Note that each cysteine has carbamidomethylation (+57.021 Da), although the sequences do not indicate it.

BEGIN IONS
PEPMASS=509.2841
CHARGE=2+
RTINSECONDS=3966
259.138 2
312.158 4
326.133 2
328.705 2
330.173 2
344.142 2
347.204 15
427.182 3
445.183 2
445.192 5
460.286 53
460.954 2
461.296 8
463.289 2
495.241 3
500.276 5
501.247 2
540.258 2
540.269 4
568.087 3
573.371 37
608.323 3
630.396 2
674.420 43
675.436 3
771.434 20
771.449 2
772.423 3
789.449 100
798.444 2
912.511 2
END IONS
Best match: DLDTLLATR
Certainty: near certain
Matched intensity: 88% | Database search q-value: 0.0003 | Precursor neutral mass: 1016.554 Da
What each peak is: [(347.204, "y(3)"), (460.286, "y(4)"), (573.371, "y(5)"), (674.420, "y(6)"), (789.449, "y(7)"), (344.142, "b(3)"), (445.192, "b(4)"), (259.138, "y(2)-NH3"), (330.173, "y(3)-NH3"), (328.705, "y(6)-H2O++"), (771.434, "y(7)-H2O"), (772.423, "y(7)-NH3"), (326.133, "b(3)-H2O"), (427.182, "b(4)-H2O"), (540.269, "b(5)-H2O"), (500.276, "precursor-H2O++")]

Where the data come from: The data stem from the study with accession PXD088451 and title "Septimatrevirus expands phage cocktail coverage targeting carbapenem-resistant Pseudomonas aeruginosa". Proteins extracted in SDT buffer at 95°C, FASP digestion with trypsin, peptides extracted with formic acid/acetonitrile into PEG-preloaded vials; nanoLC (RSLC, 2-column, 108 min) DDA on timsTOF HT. Digestion was done with trypsin. Note that the instrument was timsTOF HT.